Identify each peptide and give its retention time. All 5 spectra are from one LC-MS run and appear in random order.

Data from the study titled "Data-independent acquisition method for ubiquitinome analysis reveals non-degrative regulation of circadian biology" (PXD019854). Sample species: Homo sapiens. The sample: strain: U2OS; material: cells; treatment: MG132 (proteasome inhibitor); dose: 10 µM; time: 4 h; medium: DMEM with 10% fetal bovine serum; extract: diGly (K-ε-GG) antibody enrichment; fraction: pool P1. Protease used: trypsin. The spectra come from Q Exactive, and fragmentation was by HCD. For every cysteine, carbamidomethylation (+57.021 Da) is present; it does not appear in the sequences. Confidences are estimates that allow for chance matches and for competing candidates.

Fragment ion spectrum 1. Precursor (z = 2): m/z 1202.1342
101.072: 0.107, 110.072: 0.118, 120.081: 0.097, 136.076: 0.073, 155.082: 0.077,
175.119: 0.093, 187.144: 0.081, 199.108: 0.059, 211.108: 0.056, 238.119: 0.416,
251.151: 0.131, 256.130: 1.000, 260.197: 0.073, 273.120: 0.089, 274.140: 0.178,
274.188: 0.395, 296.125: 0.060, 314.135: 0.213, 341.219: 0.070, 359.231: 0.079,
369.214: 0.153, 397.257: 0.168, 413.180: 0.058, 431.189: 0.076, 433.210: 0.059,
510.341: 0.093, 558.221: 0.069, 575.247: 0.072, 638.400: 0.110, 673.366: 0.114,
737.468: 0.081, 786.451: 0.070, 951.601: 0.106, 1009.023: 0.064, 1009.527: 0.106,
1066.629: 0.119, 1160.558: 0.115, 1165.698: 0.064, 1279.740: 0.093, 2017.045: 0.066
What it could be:
#1 ATTLPTDFNYNVDTLVQLHLK [0.99]
Annotation:
y2 +LK	260.197
y3 +H	397.257
y4 +L	510.341
y5 +Q	638.400
y6 +V	737.468
y8 +TL	951.601
y9 +D	1066.629
y10 +V	1165.698
y11 +N	1279.740
y17	2017.045
y17^2	1009.023
b3 +ATT	274.140
b2-18	155.082
b3-18	256.130
b4-18	369.214
int. PT	199.108
int. LH	251.151
int. PTD-18	296.125
int. PTD	314.135
int. LVQ	341.219
int. PTDFN	575.247
Imm-Q	101.072
Imm-H	110.072
Imm-F	120.081
Imm-Y	136.076
y17^2 13C	1009.527
Eluted at 89.1 min

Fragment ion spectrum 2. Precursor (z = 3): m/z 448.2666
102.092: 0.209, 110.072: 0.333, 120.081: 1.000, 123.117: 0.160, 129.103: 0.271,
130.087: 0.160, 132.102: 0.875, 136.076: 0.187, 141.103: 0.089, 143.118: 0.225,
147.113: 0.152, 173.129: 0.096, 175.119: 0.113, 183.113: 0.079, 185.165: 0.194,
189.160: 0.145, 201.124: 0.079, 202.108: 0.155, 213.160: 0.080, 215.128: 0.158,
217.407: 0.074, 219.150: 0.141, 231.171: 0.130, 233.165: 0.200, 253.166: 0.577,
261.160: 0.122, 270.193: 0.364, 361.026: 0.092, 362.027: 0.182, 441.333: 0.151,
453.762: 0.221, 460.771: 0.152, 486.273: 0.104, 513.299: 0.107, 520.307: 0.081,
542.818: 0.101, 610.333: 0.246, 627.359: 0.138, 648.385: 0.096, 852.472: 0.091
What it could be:
#1 LRPQDK[+114.0429]FLVL [0.99]
Annotation:
y1 +L	132.102
y2 +V	231.171
b2 +LR	270.193
b5 +PQD	610.333
b6 +K[+114.0429]	852.472
y2-18	213.160
b2-17	253.166
b3-18^2	175.119
int. FL-28	233.165
int. FL	261.160
Imm-F	120.081
Eluted at 74.3 min

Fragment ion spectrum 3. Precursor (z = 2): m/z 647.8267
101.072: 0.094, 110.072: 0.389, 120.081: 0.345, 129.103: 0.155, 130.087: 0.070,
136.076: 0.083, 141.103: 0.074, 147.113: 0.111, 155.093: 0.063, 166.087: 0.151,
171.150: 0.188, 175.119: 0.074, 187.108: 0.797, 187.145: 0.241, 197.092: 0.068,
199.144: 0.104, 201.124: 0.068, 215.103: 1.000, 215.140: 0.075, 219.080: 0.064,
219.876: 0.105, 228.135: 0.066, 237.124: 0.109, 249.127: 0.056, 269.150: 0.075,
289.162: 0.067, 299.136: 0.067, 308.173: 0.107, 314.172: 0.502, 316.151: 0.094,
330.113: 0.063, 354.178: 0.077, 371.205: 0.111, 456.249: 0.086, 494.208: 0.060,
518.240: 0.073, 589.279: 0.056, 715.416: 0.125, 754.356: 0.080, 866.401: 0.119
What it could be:
#1 DVVVQK[+114.0429]QM[+15.9949]AF [0.99]
Annotation:
y1 +F	166.087
y2 +A	237.124
y5 +K[+114.0429]QM[+15.9949]	754.356
b2 +DV	215.103
b3 +V	314.172
b7^2	456.249
y4-18	494.208
b2-18	197.092
a2	187.108
int. VV-28	171.150
int. VV	199.144
int. M[+15.9949]A	219.080
int. VQ	228.135
int. QK[+114.0429]	371.205
int. K[+114.0429]QM[+15.9949]	518.240
int. K[+114.0429]QM[+15.9949]A	589.279
Imm-Q	101.072
Imm-F	120.081
Eluted at 51.5 min

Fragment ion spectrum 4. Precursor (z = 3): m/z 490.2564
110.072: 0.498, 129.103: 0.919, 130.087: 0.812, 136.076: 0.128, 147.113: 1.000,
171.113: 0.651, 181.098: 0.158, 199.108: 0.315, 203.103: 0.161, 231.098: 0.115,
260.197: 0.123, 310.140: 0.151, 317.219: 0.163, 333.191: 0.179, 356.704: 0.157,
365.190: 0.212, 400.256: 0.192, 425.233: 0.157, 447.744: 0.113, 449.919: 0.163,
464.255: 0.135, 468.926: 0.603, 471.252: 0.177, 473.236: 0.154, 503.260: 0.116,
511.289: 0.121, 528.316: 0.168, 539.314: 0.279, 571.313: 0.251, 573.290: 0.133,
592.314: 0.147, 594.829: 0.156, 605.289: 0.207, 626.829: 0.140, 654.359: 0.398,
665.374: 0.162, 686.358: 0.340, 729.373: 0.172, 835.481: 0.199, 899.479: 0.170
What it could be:
#1 PTEK[+114.0429]GLHQM[+15.9949]GIK [0.99]
Annotation:
y1 +K	147.113
y2 +I	260.197
y3 +G	317.219
y4 +M[+15.9949]	464.255
y5 +Q	592.314
y6 +H	729.373
y6^2	365.190
y8 +GL	899.479
y9^2 +K[+114.0429]	571.313
y11^2 +TE	686.358
b2 +PT	199.108
b8^2	503.260
b10^2 +M[+15.9949]G	605.289
y1-18	129.103
y1-17	130.087
y4-64	400.256
y5-64	528.316
y6-64	665.374
y6-64^2	333.191
y8-64	835.481
y9-64^2	539.314
y10-18^2	626.829
y11-64^2	654.359
b2-18	181.098
b3-18	310.140
a2	171.113
precursor-64^3	468.926
int. TE-28	203.103
int. TE	231.098
int. TEK[+114.0429]	473.236
Imm-H	110.072
Eluted at 28.9 min

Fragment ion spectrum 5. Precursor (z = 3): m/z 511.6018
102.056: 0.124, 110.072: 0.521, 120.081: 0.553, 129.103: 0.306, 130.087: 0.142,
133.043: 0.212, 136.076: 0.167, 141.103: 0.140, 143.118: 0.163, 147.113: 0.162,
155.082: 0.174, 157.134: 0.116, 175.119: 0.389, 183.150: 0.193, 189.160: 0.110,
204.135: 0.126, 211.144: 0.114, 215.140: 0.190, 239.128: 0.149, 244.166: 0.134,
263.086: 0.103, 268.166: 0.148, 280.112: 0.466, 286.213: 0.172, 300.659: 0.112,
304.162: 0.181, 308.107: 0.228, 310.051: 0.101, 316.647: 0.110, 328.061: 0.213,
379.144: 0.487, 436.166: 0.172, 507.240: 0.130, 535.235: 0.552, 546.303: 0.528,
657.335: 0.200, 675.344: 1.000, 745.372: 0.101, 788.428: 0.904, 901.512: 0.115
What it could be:
#1 CFAVGPIIEK[+114.0429]ER [0.99]
Annotation:
y1 +R	175.119
y2 +E	304.162
y3 +K[+114.0429]	546.303
y4 +E	675.344
y5 +I	788.428
y6 +I	901.512
b2 +CF	308.107
b3 +A	379.144
b5 +VG	535.235
b7 +PI	745.372
y4-18	657.335
a1	133.043
a2	280.112
a5	507.240
int. GP	155.082
int. PI-28	183.150
int. PI	211.144
int. GPI	268.166
Imm-E	102.056
Imm-F	120.081
Eluted at 65.0 min